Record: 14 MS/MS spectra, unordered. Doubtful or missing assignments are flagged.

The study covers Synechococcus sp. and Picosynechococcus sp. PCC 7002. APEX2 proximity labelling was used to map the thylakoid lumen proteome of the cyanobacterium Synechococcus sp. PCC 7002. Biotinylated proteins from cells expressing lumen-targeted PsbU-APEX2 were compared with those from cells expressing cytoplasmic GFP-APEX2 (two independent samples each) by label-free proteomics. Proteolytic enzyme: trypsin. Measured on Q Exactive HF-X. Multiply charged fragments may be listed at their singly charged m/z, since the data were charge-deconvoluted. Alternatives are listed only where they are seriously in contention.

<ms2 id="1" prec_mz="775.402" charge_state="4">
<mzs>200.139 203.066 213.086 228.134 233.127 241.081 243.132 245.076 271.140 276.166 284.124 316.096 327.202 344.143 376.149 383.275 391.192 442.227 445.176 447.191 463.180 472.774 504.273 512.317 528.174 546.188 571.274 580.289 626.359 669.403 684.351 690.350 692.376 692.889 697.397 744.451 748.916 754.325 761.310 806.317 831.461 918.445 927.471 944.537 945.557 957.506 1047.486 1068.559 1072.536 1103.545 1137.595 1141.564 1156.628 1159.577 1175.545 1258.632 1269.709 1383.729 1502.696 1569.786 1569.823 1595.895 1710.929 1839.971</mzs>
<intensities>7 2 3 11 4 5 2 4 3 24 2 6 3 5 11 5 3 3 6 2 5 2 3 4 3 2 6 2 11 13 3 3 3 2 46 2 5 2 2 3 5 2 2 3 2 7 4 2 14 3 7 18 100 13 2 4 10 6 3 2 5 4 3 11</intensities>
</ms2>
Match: RIIENAPYDSVEDVLNIPDLSEKQLAR picked at isotope +1
Match probability: 90%
Formula: C135H221N37O46
Bonds covered: 16 of 26
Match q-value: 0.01
Labelled peaks: 1156.628 -> y10 | 697.397 -> b6 | 1141.564 -> b10-H2O | 1072.536 -> b9 | 1159.577 -> b10 | 669.403 -> a6 | 376.149 -> internal PYD | 626.359 -> b5 | 1839.971 -> y16 | 228.134 -> internal LN | 1269.709 -> y11 | 200.139 -> internal LN-CO | 957.506 -> b8 | 571.274 -> b10-H2O²⁺ | 1383.729 -> y12 | 383.275 -> b3 | 748.916 -> y13²⁺ | 463.180 -> internal PYDS | 344.143 -> internal VED | 831.461 -> y7 | 1258.632 -> b11 | 512.317 -> b4 | 245.076 -> internal ED | 1595.895 -> y14 | 442.227 -> internal DVLN | 1710.929 -> y15 | 692.376 -> y12²⁺ | 944.537 -> y8 | 213.086 -> internal PD | 1502.696 -> b13 | 327.202 -> internal VLN | 203.066 -> internal DS | 580.289 -> b10²⁺ | 243.132 -> internal IE | 472.774 -> y8²⁺

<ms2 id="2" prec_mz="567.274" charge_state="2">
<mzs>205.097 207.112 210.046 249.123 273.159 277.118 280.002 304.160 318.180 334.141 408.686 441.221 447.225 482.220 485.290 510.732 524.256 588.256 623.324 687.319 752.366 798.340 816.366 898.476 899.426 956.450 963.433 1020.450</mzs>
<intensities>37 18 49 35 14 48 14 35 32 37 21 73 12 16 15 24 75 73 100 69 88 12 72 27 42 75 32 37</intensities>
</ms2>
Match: LGFEVM[Oxidation]HER
Match probability: 99%
Formula: C49H76N14O15S
Bonds covered: 7 of 8
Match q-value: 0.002
Labelled peaks: 623.324 -> y5-CH4SO | 752.366 -> y6-CH4SO | 524.256 -> y4-CH4SO | 956.450 -> y8-CH4SO | 588.256 -> y4 | 441.221 -> y3 | 816.366 -> y6 | 687.319 -> y5 | 277.118 -> internal FE | 205.097 -> internal GF | 334.141 -> internal GFE | 1020.450 -> y8 | 304.160 -> y2 | 249.123 -> internal FE-CO | 318.180 -> b3 | 963.433 -> y7 | 510.732 -> y8²⁺ | 408.686 -> y6²⁺ | 482.220 -> y7²⁺ | 447.225 -> b4

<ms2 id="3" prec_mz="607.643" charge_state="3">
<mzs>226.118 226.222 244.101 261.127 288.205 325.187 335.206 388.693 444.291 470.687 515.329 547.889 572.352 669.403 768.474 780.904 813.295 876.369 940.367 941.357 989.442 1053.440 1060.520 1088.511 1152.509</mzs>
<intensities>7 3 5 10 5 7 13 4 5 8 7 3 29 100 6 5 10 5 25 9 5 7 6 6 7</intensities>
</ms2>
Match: LM[Oxidation]VEDGQEIVPGAVVAR with a sodium ion in place of a proton (+21.982 Da) (unlocalised)
Match probability: 40%
Labelled peaks: 669.403 -> y7 | 572.352 -> y6 | 940.367 -> b8 | 335.206 -> y7²⁺ | 261.127 -> b2 | 1053.440 -> b9 | 325.187 -> internal VPGA | 515.329 -> y5 | 226.118 -> internal PGA | 1152.509 -> b10 | 768.474 -> y8 | 780.904 -> y15²⁺ | 876.369 -> b8-CH4SO | 444.291 -> y4

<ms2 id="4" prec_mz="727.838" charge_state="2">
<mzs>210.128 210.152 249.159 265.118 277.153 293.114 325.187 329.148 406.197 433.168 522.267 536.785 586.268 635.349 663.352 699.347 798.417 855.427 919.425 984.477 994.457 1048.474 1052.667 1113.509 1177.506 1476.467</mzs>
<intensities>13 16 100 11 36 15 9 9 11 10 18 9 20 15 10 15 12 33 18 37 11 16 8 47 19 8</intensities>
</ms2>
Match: LYEEGYITYM[Oxidation]R picked at isotope +1
Match probability: 99%
Formula: C66H96N14O21S
Bonds covered: 5 of 10
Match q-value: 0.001
Labelled peaks: 249.159 -> a2 | 984.477 -> y8-CH4SO | 277.153 -> b2 | 855.427 -> y7-CH4SO | 586.268 -> y4 | 1177.506 -> y9 | 522.267 -> y4-CH4SO | 919.425 -> y7 | 1048.474 -> y8 | 699.347 -> y5 | 293.114 -> internal YE | 635.349 -> y5-CH4SO | 798.417 -> y6-CH4SO | 265.118 -> internal TY | 406.197 -> b3

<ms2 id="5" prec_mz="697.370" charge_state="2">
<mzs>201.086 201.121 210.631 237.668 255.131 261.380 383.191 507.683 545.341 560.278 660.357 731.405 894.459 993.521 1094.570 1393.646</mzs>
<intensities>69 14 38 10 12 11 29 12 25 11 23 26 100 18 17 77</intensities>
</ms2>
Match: AEVTVYAN[Deamidated]GTVIR
Match probability: 98%
Formula: C61H100N16O21
Bonds covered: 7 of 12
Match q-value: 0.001
Labelled peaks: 894.459 -> y8 | 201.086 -> b2 | 383.191 -> b4-H2O | 731.405 -> y7 | 545.341 -> y5 | 660.357 -> y6 | 993.521 -> y9 | 1094.570 -> y10 | 201.121 -> internal VT

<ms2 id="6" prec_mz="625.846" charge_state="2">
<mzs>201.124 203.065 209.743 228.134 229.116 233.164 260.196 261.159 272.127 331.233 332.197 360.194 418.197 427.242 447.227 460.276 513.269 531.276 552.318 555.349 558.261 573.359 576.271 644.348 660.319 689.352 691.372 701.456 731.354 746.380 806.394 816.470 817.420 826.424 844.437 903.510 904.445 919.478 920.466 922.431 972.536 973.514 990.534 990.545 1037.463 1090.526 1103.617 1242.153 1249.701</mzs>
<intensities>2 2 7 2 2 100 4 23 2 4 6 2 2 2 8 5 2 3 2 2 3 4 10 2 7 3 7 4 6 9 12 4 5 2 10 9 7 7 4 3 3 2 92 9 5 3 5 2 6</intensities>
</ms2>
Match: FISSDKLEALK
Match probability: 90%
Formula: C57H95N13O18
Bonds covered: 8 of 10
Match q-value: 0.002
Labelled peaks: 233.164 -> a2 | 261.159 -> b2 | 990.545 -> y9 | 903.510 -> y8 | 1103.617 -> y10 | 460.276 -> y4 | 573.359 -> y5 | 331.233 -> y3 | 920.466 -> b8 | 260.196 -> y2 | 701.456 -> y6 | 972.536 -> y9-H2O | 555.349 -> y5-H2O | 552.318 -> y10²⁺ | 201.124 -> internal IS | 203.065 -> internal SD

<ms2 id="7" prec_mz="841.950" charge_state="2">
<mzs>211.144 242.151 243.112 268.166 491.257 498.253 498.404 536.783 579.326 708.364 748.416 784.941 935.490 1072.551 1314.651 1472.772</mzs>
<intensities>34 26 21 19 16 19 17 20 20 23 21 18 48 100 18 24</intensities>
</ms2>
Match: PLGTEIHNIELYAGR
Match probability: 99%
Formula: C75H119N21O23
Bonds covered: 7 of 14
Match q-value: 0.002
Labelled peaks: 1072.551 -> y9 | 935.490 -> y8 | 211.144 -> b2 | 1472.772 -> y13 | 708.364 -> y6 | 579.326 -> y5 | 536.783 -> y9²⁺ | 498.253 -> b5 | 268.166 -> b3

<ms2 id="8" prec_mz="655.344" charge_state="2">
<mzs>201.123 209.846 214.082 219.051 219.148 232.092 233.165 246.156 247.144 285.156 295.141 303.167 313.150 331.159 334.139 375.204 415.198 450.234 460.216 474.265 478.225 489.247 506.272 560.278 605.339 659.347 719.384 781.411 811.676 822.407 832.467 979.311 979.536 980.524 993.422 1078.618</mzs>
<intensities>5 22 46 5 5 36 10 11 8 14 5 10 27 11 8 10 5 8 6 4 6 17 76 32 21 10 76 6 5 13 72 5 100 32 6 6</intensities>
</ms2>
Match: SGSVFINVPYAR
Match probability: 90%
Formula: C60H92N16O17
Bonds covered: 7 of 11
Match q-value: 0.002
Labelled peaks: 979.536 -> y8 | 506.272 -> y4 | 719.384 -> y6 | 832.467 -> y7 | 214.082 -> b3-H2O | 232.092 -> b3 | 313.150 -> b4-H2O | 605.339 -> y5 | 489.247 -> y4-NH3 | 331.159 -> b4 | 246.156 -> y2 | 303.167 -> a4 | 375.204 -> internal FIN | 247.144 -> internal VF | 450.234 -> a5 | 478.225 -> b5 | 460.216 -> b5-H2O | 219.148 -> internal VF-CO

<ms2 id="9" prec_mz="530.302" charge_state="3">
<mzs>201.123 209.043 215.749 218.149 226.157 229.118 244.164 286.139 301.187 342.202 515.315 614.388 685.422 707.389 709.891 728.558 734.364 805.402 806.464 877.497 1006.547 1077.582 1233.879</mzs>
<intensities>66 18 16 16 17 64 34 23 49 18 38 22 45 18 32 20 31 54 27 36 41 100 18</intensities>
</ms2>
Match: GIDILAEAVAVTLGPK plus a sodium ion in place of a proton (+21.982 Da), site not determined
Match probability: 90%
Labelled peaks: 1077.582 -> y11 | 201.123 -> internal VT | 229.118 -> internal ID | 805.402 -> b8 | 301.187 -> y3 | 685.422 -> y7 | 1006.547 -> y10 | 515.315 -> y5 | 244.164 -> y2 | 709.891 -> y14²⁺ | 734.364 -> b7 | 286.139 -> b3 | 614.388 -> y6 | 342.202 -> internal IDI

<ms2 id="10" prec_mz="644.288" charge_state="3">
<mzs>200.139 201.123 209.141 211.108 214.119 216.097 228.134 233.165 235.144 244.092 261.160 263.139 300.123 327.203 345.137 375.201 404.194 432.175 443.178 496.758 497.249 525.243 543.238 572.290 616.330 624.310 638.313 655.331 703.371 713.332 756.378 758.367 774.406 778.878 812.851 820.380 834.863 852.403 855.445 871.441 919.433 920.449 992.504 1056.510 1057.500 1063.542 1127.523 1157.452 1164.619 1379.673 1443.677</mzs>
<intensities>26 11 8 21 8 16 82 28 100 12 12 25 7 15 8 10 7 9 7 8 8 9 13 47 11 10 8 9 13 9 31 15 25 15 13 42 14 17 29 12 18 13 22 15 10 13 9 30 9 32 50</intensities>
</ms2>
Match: YVTYATFTGDASVLNDR with a calcium ion in place of two protons (+37.947 Da) (unlocalised)
Match probability: 40%
Labelled peaks: 235.144 -> a2 | 1157.452 -> b10 | 263.139 -> b2 | 774.406 -> y7 | 327.203 -> internal VLN | 834.863 -> y15²⁺ | 543.238 -> y10²⁺ | 703.371 -> y6 | 616.330 -> y5 | 404.194 -> y3

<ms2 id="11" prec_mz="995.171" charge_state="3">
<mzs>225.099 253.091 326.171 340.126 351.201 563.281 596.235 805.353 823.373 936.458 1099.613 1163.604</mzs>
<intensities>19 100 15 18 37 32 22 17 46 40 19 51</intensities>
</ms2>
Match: DHSQQQVLGDGSKGGLNVGAVLM[Oxidation]LPDGFK
Match probability: 90%
Formula: C128H207N37O43S
Bonds covered: 8 of 28
Labelled peaks: 253.091 -> b2 | 1163.604 -> y11 | 823.373 -> b7 | 936.458 -> b8 | 351.201 -> y3 | 563.281 -> y5 | 596.235 -> b5 | 225.099 -> a2 | 1099.613 -> y11-CH4SO | 340.126 -> b3 | 805.353 -> b7-H2O | 326.171 -> internal LPD

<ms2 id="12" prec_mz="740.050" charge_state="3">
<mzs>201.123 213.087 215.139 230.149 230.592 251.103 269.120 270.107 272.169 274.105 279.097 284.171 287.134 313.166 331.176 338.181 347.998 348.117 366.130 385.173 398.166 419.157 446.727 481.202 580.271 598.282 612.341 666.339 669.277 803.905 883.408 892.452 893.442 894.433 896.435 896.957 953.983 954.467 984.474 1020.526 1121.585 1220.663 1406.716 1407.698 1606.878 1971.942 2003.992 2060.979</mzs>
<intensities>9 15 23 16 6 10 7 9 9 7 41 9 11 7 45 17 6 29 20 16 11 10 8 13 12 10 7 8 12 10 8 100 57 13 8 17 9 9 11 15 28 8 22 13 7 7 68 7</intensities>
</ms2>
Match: TLPN[Deamidated]GQTVGEVTKPETINYR
Match probability: 65%
Other candidates: TLPNGQ[Deamidated]TVGEVTKPETINYR (prob. 25%)
Labelled peaks for the first candidate: 892.452 -> y7 | 2003.992 -> y18 | 1121.585 -> y9 | 215.139 -> b2 | 1406.716 -> y12 | 338.181 -> y2 | 287.134 -> internal GQT | 398.166 -> internal PN[Deamidated]GQ | 598.282 -> internal PN[Deamidated]GQTV | 953.983 -> y17²⁺ | 270.107 -> internal PN[Deamidated]G | 446.727 -> y7²⁺ | 666.339 -> y11-H2O²⁺ | 1220.663 -> y10

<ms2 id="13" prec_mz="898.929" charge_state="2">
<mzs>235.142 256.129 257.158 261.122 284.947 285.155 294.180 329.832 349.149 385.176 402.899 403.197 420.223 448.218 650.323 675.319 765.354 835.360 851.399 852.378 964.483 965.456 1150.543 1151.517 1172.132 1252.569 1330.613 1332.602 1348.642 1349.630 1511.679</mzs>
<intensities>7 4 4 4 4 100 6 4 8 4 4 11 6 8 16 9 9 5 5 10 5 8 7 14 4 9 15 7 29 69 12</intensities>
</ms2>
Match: GQVYPTGELSN[Deamidated]NNQFK
Match probability: 90%
Formula: C78H117N21O28
Bonds covered: 9 of 15
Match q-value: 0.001
Labelled peaks: 285.155 -> b3 | 1349.630 -> y12 | 650.323 -> y5 | 1151.517 -> y10 | 852.378 -> y7 | 1252.569 -> y11 | 675.319 -> y12²⁺ | 765.354 -> y6 | 965.456 -> y8 | 448.218 -> b4 | 1332.602 -> y12-NH3 | 294.180 -> y2 | 420.223 -> a4 | 835.360 -> y7-NH3 | 256.129 -> internal PTG | 257.158 -> a3 | 261.122 -> internal YP

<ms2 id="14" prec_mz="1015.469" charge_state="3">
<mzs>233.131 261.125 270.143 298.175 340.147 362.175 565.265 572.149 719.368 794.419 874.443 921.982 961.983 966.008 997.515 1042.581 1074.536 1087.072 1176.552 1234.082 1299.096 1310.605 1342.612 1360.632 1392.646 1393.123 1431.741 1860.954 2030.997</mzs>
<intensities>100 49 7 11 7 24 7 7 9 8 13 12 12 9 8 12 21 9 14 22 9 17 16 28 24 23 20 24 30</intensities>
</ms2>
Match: M[Oxidation]ITSEDGMTADW[Dioxidation]ARPPYELLETISNR
Match probability: 20%
Other candidates: M[Oxidation]ITSEDGM[Dioxidation]TADWARPPYELLETISNR (prob. 15%)
Labelled peaks for the first candidate: 233.131 -> a2 | 261.125 -> b2 | 1392.646 -> y24²⁺ | 362.175 -> b3 | 1234.082 -> y21²⁺ | 1431.741 -> y12 | 1176.552 -> y20²⁺ | 298.175 -> b3-CH4SO | 719.368 -> y6 | 794.419 -> y13²⁺